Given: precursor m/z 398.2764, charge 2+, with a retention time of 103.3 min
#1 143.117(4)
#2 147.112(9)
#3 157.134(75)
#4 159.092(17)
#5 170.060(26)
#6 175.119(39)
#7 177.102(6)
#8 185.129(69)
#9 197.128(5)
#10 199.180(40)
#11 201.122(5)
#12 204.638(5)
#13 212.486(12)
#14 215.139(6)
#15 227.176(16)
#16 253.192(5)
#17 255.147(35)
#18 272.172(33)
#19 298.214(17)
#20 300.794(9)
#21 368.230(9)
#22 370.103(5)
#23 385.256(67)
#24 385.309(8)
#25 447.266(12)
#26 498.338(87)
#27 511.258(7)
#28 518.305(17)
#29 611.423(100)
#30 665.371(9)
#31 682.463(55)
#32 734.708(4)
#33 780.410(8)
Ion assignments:
| m/z | ion |
|---|---|
| 175.119 | y1 |
| 272.172 | y2 |
| 385.256 | y3 |
| 498.338 | y4 |
| 611.423 | y5 |
| 682.463 | y6 |
| 185.129 | b2 |
| 298.214 | b3 |
| 255.147 | y2-NH3 |
| 368.230 | y3-NH3 |
| 157.134 | a2 |
| 199.180 | int. LI-CO |
| 227.176 | int. LI |
Candidate: LALILPR - high, 98%
PTMs: none; Error: +0.5 ppm; Intensity explained: 79%; Bond coverage: 6 of 6; Precursor neutral mass: 794.538 Da; Stretches of unproven order: none

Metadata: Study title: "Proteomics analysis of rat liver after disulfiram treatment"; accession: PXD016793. The sample comes from Rattus norvegicus. Sample details: strain: Sprague-Dawley; material: liver; treatment: none (standard diet alone); dose: 0 mg/kg body weight; medium: standard diet; time: 12 weeks. Proteins were subjected to digestion with trypsin. Spectra were acquired by HCD fragmentation; the instrument was Q Exactive.